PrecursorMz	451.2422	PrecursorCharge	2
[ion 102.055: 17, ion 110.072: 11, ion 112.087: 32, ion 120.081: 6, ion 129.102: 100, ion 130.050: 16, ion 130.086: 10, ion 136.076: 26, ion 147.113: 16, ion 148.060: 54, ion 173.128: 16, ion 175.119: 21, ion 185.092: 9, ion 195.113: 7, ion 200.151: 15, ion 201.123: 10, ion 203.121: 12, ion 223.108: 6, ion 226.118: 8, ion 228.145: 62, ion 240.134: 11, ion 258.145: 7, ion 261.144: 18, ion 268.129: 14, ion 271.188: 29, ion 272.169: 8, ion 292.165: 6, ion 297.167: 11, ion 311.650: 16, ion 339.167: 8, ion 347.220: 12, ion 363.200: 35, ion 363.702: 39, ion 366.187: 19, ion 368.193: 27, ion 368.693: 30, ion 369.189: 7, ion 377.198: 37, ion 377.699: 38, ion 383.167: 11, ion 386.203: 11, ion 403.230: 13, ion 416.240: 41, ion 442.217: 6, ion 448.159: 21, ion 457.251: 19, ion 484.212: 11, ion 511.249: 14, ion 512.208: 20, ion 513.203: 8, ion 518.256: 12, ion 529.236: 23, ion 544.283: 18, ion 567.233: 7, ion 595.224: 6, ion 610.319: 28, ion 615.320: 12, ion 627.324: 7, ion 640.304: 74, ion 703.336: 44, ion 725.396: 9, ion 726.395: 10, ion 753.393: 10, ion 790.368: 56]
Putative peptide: YKVSYNK (0.90)
Error: -0.7 ppm; Source protein: Titin (Ttn, A2ASS6); Species: Mus musculus
Annotated peaks:
[ion 102.055: 17 "unknown", ion 110.072: 11 "unknown", ion 112.087: 32 "unknown", ion 120.081: 6 "unknown", ion 129.102: 100 "y1-H2O", ion 130.050: 16 "unknown", ion 130.086: 10 "y1-NH3", ion 136.076: 26 "immonium Y", ion 147.113: 16 "y1", ion 148.060: 54 "unknown", ion 173.128: 16 "unknown", ion 175.119: 21 "unknown", ion 185.092: 9 "unknown", ion 195.113: 7 "unknown", ion 200.151: 15 "unknown", ion 201.123: 10 "unknown", ion 203.121: 12 "unknown", ion 223.108: 6 "unknown", ion 226.118: 8 "unknown", ion 228.145: 62 "unknown", ion 240.134: 11 "unknown", ion 258.145: 7 "unknown", ion 261.144: 18 "unknown", ion 268.129: 14 "unknown", ion 271.188: 29 "unknown", ion 272.169: 8 "unknown", ion 292.165: 6 "b2", ion 297.167: 11 "unknown", ion 311.650: 16 "unknown", ion 339.167: 8 "unknown", ion 347.220: 12 "unknown", ion 363.200: 35 "unknown", ion 363.702: 39 "unknown", ion 366.187: 19 "unknown", ion 368.193: 27 "unknown", ion 368.693: 30 "unknown", ion 369.189: 7 "b6-H2O++", ion 377.198: 37 "unknown", ion 377.699: 38 "unknown", ion 383.167: 11 "unknown", ion 386.203: 11 "unknown", ion 403.230: 13 "unknown", ion 416.240: 41 "unknown", ion 442.217: 6 "unknown", ion 448.159: 21 "unknown", ion 457.251: 19 "unknown", ion 484.212: 11 "unknown", ion 511.249: 14 "y4", ion 512.208: 20 "unknown", ion 513.203: 8 "unknown", ion 518.256: 12 "unknown", ion 529.236: 23 "unknown", ion 544.283: 18 "unknown", ion 567.233: 7 "unknown", ion 595.224: 6 "unknown", ion 610.319: 28 "y5", ion 615.320: 12 "unknown", ion 627.324: 7 "unknown", ion 640.304: 74 "unknown", ion 703.336: 44 "unknown", ion 725.396: 9 "unknown", ion 726.395: 10 "unknown", ion 753.393: 10 "unknown", ion 790.368: 56 "unknown"]

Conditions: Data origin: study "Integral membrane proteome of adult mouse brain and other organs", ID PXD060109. Sample organism: Mus musculus. Label-free quantitative proteomics of integral membrane fractions from brain and other organs of adult wild-type mice, used to compare the abundance of calcium transport systems (PMCA, NCX, SERCA) across tissues. There is one run per tissue. Sample details: genotype: wild type; material: skeletal muscle; extract: integral membrane fraction (carbonate-extracted); time: adult. Digest: trypsin.